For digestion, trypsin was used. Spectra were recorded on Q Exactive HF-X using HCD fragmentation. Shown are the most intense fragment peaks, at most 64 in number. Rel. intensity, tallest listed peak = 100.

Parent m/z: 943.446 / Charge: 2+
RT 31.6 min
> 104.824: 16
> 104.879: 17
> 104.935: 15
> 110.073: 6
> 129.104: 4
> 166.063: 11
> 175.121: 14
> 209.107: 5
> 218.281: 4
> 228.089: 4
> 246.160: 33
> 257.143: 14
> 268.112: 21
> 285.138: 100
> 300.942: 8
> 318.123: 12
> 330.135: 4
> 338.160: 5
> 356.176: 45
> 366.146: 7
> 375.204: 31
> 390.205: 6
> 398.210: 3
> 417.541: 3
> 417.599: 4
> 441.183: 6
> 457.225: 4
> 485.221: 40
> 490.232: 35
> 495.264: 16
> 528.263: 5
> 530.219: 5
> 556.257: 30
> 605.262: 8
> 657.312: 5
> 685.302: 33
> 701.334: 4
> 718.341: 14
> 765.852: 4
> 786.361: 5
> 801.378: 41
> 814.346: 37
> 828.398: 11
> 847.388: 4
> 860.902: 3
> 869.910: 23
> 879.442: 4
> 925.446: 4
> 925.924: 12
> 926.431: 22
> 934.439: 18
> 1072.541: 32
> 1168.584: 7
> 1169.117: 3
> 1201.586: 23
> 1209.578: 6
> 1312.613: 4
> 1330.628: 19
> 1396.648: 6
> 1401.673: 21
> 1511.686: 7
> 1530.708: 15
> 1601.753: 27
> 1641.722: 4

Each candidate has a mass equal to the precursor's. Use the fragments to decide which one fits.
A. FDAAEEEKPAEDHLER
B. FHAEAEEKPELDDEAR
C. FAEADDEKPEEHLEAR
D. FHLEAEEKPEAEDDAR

Which one? B, FHAEAEEKPELDDEAR.

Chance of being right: 99%
Peak annotations: {"110.073": "imm. H", "175.121": "y1", "209.107": "int HA", "246.160": "y2", "257.143": "a2", "285.138": "b2", "330.135": "int EAE", "356.176": "b3", "375.204": "y3", "457.225": "a4", "485.221": "b4", "490.232": "y4", "528.263": "y9-NH3^2", "556.257": "b5", "605.262": "y5", "657.312": "a6", "685.302": "b6", "701.334": "y12^2", "718.341": "y6", "765.852": "y13^2", "801.378": "y14^2", "814.346": "b7", "847.388": "y7", "860.902": "y15-H2O^2", "869.910": "y15^2", "926.431": "y8-H2O", "934.439": "parent-H2O^2", "1072.541": "y9", "1201.586": "y10", "1312.613": "y11-H2O", "1330.628": "y11", "1396.648": "b12", "1401.673": "y12", "1511.686": "b13", "1530.708": "y13", "1601.753": "y14"}